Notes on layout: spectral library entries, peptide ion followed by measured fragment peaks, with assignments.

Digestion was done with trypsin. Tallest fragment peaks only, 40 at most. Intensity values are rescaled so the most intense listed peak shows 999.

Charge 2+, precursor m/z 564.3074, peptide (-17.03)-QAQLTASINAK
103.122 (75)
110.071 (134)
120.081 (167)
129.100 (999)
136.073 (135)
147.106 (169)
156.128 (110)
159.093 (58)
171.111 (82)
174.159 (264)
183.101 (115)
197.128 (48)
201.134 (127)
203.102 (50)
229.135 (59)
244.141 (56)
283.140 (48) a3
285.164 (55)
311.136 (390) b3
315.167 (52) y3-NH3
332.194 (78) y3
401.240 (49)
445.237 (61)
473.213 (82)
491.227 (116)
507.256 (81) b5-H2O
519.232 (60)
525.270 (52) b5
532.309 (117) y5
598.331 (93)
603.344 (177) y6
704.394 (269) y7
784.437 (87)
817.486 (83) y8
883.449 (111)
897.512 (69)
960.480 (62)
1056.585 (73)
1091.555 (60)
1109.594 (90)
Confidence in the match: 99%

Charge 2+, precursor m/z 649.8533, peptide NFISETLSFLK
102.076 (246)
110.071 (95)
120.082 (977) imm. F
133.071 (155)
136.073 (541)
143.118 (150)
147.113 (160) y1
159.092 (158)
170.118 (92)
175.100 (169)
201.124 (95) internal-IS
217.098 (197)
234.124 (999) a2
249.160 (128)
259.137 (267)
260.196 (101) y2
262.119 (422) b2
316.166 (98)
323.169 (108)
375.203 (154) b3
494.295 (128) y4
511.248 (152)
518.249 (150)
529.247 (146)
531.272 (90)
533.280 (154)
539.244 (167)
549.262 (96)
558.264 (262)
561.272 (341)
568.275 (142)
575.258 (254)
579.280 (112)
585.268 (300)
708.434 (140) y6
845.378 (216)
924.505 (869) y8
1029.519 (243)
1037.591 (602) y9
1194.651 (131)
Confidence in the match: 99%